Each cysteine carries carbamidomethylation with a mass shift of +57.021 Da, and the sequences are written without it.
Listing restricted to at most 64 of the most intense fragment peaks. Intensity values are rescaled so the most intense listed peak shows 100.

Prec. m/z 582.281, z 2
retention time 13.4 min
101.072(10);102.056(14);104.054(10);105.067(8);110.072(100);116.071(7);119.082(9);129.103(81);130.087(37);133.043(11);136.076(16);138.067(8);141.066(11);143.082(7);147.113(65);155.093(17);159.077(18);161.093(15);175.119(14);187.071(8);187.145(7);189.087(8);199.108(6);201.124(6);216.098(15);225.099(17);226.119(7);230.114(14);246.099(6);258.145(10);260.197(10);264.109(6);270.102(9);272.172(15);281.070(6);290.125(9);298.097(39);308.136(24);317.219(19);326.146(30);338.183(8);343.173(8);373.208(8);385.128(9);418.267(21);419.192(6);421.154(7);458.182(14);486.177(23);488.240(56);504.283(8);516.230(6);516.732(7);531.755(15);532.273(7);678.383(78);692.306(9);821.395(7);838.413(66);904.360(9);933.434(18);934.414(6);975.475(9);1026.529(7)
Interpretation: TSHCPYTGLK, probability 0.99
Elemental formula: C50H78N14O16S
Calculated monoisotopic mass: 1162.5441 Da
Matched intensity: 73%
Bond coverage: 8 of 9
Neutral mass: 1162.547 Da
Order not shown by the fragments: P5-Y6
Fragment annotation: immonium H = 110.072, y1-H2O = 129.103, y1-NH3 = 130.087, immonium C(cam) = 133.043, immonium Y = 136.076, internal TG-H2O = 141.066, y1 = 147.113, internal TG = 159.077, a2 = 161.093, b2 = 189.087, internal SH = 225.099, y2 = 260.197, internal HC-CO = 270.102, internal HC = 298.097, b3-H2O = 308.136, y3 = 317.219, b3 = 326.146, internal SHC = 385.128, y4 = 418.267, internal PYTG = 419.192, internal CPY = 421.154, a4 = 458.182, b4 = 486.177, y8(2+) = 488.240, y9(2+) = 531.755, internal PYTGL = 532.273, y6 = 678.383, y7-NH3 = 821.395, y7 = 838.413, b8 = 904.360, y8 = 975.475

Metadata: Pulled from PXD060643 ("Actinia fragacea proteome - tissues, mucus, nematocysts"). The sample originates from Actinia fragacea. Conditions of this sample: extract: SDT buffer protein extract, trypsin digest. The digestion used trypsin. These are HCD spectra acquired on Q Exactive HF.